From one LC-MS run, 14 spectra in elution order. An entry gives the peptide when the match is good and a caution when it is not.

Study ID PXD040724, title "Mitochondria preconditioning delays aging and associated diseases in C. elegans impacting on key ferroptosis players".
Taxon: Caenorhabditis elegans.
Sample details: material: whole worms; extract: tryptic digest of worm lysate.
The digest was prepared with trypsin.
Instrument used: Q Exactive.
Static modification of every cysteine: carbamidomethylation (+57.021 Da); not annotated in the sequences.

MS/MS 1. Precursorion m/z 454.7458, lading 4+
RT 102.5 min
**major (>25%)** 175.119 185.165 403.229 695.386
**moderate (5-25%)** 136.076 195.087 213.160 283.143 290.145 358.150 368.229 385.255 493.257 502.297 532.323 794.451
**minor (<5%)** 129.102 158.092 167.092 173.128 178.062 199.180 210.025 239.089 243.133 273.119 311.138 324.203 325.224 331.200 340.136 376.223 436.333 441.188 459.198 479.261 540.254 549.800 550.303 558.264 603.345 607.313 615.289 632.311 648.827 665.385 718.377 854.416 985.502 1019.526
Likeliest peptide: GHYTVGKELIDTVLDR [secure]
Modified residues: none | Share of listed intensity explained: 57%
Identified fragments: y1 +R (175.12), y2 +D (290.15), y3 +L (403.23), y4 +V (502.30), y5 +T (603.35), y6 +D (718.38), b2 +GH (195.09), b3 +Y (358.15), b4 +T (459.20), b5 +V (558.26), b6 +G (615.29), b9 +KEL (985.50), b9^2+ (493.26), b10^2+ +I (549.80), b11^2+ +D (607.31), y1-NH3 (158.09), y2-NH3 (273.12), b3-H2O (340.14), b4-H2O (441.19), b5-H2O (540.25), b8-H2O (854.42), b12-H2O^2+ (648.83), a2 (167.09), internal-VL-CO (185.17), internal-VL (213.16), internal-EL (243.13), imm(Y) (136.08), b10^2+ isotope (550.30)

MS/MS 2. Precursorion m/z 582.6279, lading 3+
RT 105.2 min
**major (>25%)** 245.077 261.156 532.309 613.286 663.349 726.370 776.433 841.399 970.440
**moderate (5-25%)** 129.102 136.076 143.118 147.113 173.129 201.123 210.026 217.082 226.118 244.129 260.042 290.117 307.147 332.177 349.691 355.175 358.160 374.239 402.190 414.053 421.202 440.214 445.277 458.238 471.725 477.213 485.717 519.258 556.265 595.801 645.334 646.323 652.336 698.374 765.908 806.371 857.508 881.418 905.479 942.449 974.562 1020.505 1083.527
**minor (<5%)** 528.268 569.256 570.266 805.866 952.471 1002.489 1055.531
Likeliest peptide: MRNPGGIDEIMSAINK [secure]
Modified residues: none | Share of listed intensity explained: 80%
Identified fragments: y1 +K (147.11), y2 +N (261.16), y3 +I (374.24), y4 +A (445.28), y5 +S (532.31), y6 +M (663.35), y6^2+ (332.18), y7 +I (776.43), y8 +E (905.48), y9 +D (1020.51), b3 +MRN (402.19), b5 +PG (556.27), b6 +G (613.29), b6^2+ (307.15), b7 +I (726.37), b8 +D (841.40), b8^2+ (421.20), b9 +E (970.44), b10 +I (1083.53), y1-H2O (129.10), y2-NH3 (244.13), y6-H2O (645.33), y6-NH3 (646.32), y9-H2O (1002.49), b7-NH3^2+ (355.18), b9-NH3^2+ (477.21), a5 (528.27), a7 (698.37), a9 (942.45), a10 (1055.53), internal-DE-CO (217.08), internal-DE (245.08), internal-MSA (290.12), internal-IDE (358.16), internal-PGGID (440.21), internal-PGGIDE (569.26)

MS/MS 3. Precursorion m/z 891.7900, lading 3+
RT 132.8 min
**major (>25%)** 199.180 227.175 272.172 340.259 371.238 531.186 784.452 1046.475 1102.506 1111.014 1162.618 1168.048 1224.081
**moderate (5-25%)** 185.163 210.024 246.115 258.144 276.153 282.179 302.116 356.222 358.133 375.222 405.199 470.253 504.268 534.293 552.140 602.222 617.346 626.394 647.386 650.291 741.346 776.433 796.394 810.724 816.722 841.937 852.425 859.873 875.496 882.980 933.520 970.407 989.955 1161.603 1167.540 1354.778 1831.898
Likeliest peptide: IILIENGGCPWKEHFFDIEVEK [probable]
Modified residues: only the fixed ones | Share of listed intensity explained: 44%
Identified fragments: y2 +EK (276.15), y3 +V (375.22), y4 +E (504.27), y5 +I (617.35), y13^2+ (852.43), y17^2+ (1046.48), y18^2+ +E (1111.01), y19^2+ +I (1167.54), y20^2+ +L (1224.08), b2 +II (227.18), b3 +L (340.26), y2-H2O (258.14), y18-NH3^2+ (1102.51), a2 (199.18), internal-ENGG (358.13)

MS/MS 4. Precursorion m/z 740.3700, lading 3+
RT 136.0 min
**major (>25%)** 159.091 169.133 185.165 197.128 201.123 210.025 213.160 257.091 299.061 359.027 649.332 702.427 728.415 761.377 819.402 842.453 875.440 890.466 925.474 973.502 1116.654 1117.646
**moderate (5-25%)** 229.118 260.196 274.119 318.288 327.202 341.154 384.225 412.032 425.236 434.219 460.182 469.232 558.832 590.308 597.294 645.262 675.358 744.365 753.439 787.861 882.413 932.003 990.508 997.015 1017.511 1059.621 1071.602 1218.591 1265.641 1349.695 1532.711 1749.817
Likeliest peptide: WSPVIDGDFMTKNPEELIK [probable]
Modified residues: none | Share of listed intensity explained: 33%
Identified fragments: y2 +IK (260.20), y6 (728.42), y7 +N (842.45), y9 +TK (1071.60), y11 +FM (1349.70), y11^2+ (675.36), y13^2+ +GD (761.38), y15^2+ +ID (875.44), y17^2+ +PV (973.50), y17^3+ (649.33), b2 +WS (274.12), internal-PVID (425.24), imm(W) (159.09)

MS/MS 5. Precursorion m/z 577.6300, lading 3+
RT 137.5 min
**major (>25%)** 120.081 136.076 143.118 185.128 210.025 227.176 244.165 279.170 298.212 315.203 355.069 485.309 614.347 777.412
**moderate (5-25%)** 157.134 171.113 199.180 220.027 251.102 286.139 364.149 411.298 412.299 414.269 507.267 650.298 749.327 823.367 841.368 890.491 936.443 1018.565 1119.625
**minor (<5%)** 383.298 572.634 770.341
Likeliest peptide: GLDYYTGAIYEAVAPK [probable]
Modified residues: none | Share of listed intensity explained: 63%
Identified fragments: y2 +PK (244.17), y3 +A (315.20), y4 +V (414.27), y5 +A (485.31), y6 +E (614.35), y7 +Y (777.41), y8 +I (890.49), y10 +GA (1018.57), b2 +GL (171.11), b3 +D (286.14), b7 (770.34), b8 +A (841.37), b8-H2O (823.37), b9-H2O (936.44), a2 (143.12), internal-AI-CO (157.13), internal-AI (185.13), internal-YEA (364.15), imm(Y) (136.08)

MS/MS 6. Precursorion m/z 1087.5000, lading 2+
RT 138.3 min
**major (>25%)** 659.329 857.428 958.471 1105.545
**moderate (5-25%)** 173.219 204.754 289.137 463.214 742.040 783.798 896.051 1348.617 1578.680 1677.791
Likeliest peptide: IGYYVDDGWFTPTPVCQR [probable]
Modified residues: only the fixed ones | Share of listed intensity explained: 80%
Identified fragments: y3 +CQR (463.21), y5 +PV (659.33), y7 +PT (857.43), y8 +T (958.47), y9 +F (1105.55), y13 (1578.68), y14 +V (1677.79)

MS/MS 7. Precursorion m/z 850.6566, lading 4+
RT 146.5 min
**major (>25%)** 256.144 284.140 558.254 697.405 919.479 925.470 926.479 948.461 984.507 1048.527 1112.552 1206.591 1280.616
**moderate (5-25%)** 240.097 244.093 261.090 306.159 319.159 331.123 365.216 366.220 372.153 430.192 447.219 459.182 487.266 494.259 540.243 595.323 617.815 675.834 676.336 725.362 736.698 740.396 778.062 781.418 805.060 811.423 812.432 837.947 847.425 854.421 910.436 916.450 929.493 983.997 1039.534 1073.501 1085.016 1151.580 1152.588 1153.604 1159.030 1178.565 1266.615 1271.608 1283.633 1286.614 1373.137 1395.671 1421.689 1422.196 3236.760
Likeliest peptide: VSDQQPWFGMEQEYLIVDRDEHPLGWPK [probable]
Modified residues: none | Share of listed intensity explained: 32%
Identified fragments: y4 (487.27), y6 +PL (697.41), y10^2+ (617.82), y13^2+ +IVD (781.42), y14^2+ +L (837.95), y15^2+ +Y (919.48), y16^2+ +E (984.00), y18^2+ +EQ (1112.55), y20^2+ +GM (1206.59), y22^2+ +WF (1373.14), y23^2+ +P (1421.69), b4 (430.19), b5 +Q (558.25), y17-NH3^2+ (1039.53), y21-NH3^2+ (1271.61), b5-H2O (540.24), internal-SDQ (331.12), internal-DQQ (372.15), internal-SDQQ (459.18), y23^2+ isotope (1422.20)

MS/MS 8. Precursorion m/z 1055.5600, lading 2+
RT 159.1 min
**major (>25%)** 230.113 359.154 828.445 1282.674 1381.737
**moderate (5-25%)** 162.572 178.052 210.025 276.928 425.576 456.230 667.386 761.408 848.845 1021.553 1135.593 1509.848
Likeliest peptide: TQEIEKVFNFLGLEVSTR [probable]
Modified residues: none | Share of listed intensity explained: 76%
Identified fragments: y7 (761.41), y9 +FL (1021.55), y10 +N (1135.59), y11 +F (1282.67), y12 +V (1381.74), y13 +K (1509.85), b2 +TQ (230.11), b3 +E (359.15), b7 (828.45)

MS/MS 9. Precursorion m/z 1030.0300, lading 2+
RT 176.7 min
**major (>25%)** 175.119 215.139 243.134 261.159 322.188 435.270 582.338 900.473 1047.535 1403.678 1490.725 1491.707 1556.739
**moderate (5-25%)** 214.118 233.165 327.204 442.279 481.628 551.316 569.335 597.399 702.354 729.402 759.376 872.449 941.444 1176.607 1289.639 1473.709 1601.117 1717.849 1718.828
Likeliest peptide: ELVNLSNNQFGNFFIFR [secure]
Modified residues: none | Share of listed intensity explained: 73%
Identified fragments: y1 +R (175.12), y2 +F (322.19), y3 +I (435.27), y4 +F (582.34), y5 +F (729.40), y7 +GN (900.47), y8 +F (1047.54), y10 +NQ (1289.64), y11 +N (1403.68), y11^2+ (702.35), y12 +S (1490.73), y14 +NL (1717.85), b2 +EL (243.13), b5 +VNL (569.34), y12-NH3 (1473.71), b5-H2O (551.32), a2 (215.14), internal-VN (214.12), internal-FI-CO (233.17), internal-FI (261.16), internal-LVN (327.20)

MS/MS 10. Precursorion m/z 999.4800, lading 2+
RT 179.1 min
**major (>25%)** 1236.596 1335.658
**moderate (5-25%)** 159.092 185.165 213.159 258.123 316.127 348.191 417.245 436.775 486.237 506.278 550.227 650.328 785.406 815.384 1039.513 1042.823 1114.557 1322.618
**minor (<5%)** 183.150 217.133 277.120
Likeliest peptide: LYAWEVPMEAYIDEIR [probable]
Modified residues: none | Share of listed intensity explained: 67%
Identified fragments: y3 +EIR (417.25), y10 (1236.60), y11 +V (1335.66), b3 +LYA (348.19), internal-AW (258.12), internal-WE (316.13), internal-AWEV (486.24), internal-YAWE (550.23), imm(W) (159.09)

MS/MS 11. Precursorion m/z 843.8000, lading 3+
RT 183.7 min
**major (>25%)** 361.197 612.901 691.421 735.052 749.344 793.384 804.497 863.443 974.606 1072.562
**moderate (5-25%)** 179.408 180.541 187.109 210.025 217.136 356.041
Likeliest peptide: SVNDDNLKSELLNLGILQFVVAK [uncertain]
Identified fragments: y6 (691.42), y7 +L (804.50), y9 +GI (974.61), b2 +SV (187.11), b16^2+ (863.44)

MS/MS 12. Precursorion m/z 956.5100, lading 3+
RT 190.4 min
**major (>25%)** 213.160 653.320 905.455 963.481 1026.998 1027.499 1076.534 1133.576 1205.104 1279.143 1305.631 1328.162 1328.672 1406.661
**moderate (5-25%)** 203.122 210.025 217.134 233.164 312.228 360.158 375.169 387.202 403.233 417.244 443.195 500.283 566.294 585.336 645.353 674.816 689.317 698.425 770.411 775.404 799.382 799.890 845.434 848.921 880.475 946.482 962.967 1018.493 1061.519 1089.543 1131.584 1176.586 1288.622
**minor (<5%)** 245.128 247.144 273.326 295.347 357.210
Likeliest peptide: IVVFGSIVQDLVSYTDSFPRPGESVR [probable]
Modified residues: none | Share of listed intensity explained: 58%
Identified fragments: y10 (1131.58), y10^2+ (566.29), y14^2+ (799.38), y15^2+ +V (848.92), y16^2+ +L (905.46), y17^2+ +D (962.97), y18^2+ +Q (1027.00), y19^2+ +V (1076.53), y21^2+ +SI (1176.59), y22^2+ +G (1205.10), y24^2+ +VF (1328.16), b2 +IV (213.16), b3 +V (312.23), y18-NH3^2+ (1018.49), b6-H2O (585.34), b7-H2O (698.43), internal-FP-CO (217.13), internal-FP (245.13), internal-VF (247.14), internal-GSIV (357.21), internal-VVFG (403.23), y14^2+ isotope (799.89), y18^2+ isotope (1027.50), y24^2+ isotope (1328.67)

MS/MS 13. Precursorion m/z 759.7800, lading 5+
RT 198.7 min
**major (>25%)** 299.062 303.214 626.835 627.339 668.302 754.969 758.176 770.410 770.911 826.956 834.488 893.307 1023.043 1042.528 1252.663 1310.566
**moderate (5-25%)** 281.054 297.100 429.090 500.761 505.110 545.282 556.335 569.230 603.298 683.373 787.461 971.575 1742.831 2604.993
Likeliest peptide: SFGNYVVDADGNALLDVYTQISSLPLGYNHPDLVK [probable]
Modified residues: none | Share of listed intensity explained: 54%
Identified fragments: y9 (1042.53), y11 +PL (1252.66), y11^2+ (626.84), y12^2+ +L (683.37), y14^2+ +SS (770.41), y15^2+ +I (826.96), y18^2+ +YTQ (1023.04), b5 (569.23), b6 +V (668.30), b13 (1310.57), y11^2+ isotope (627.34), y14^2+ isotope (770.91)

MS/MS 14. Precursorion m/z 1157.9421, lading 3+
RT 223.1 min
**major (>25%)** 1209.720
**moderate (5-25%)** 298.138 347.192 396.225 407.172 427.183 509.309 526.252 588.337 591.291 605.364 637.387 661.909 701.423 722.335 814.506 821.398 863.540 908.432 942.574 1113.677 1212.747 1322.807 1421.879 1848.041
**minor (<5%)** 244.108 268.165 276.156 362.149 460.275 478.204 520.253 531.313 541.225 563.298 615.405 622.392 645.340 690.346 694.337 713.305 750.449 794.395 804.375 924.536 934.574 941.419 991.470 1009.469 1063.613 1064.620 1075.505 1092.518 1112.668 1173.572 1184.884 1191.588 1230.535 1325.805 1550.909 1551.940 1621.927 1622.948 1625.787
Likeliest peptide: GWYLAMVSTTVETANPEAEVLPGLQLLGAIAEK [secure]
Modified residues: none | Share of listed intensity explained: 81%
Identified fragments: y2 +EK (276.16), y3 +A (347.19), y4 +I (460.28), y5 +A (531.31), y6 +G (588.34), y7 +L (701.42), y8 +L (814.51), y9 +Q (942.57), y11 +GL (1112.67), y12 +P (1209.72), y12^2+ (605.36), y13 +L (1322.81), y13^2+ (661.91), y14 +V (1421.88), y15 +E (1550.91), y16 +A (1621.93), y18 +PE (1848.04), y18^2+ (924.54), b2 +GW (244.11), b3 +Y (407.17), b4 +L (520.25), b5 +A (591.29), b6 +M (722.34), b7 +V (821.40), b8 +S (908.43), b9 +T (1009.47), b9-H2O (991.47), b10-H2O (1092.52), b11-H2O (1191.59), a5 (563.30), a6 (694.34), internal-LPG (268.17), internal-PEA (298.14), internal-PGLQ (396.23), internal-PEAE (427.18), internal-PGLQL (509.31), internal-PEAEV (526.25), internal-PGLQLL (622.39), y11 isotope (1113.68)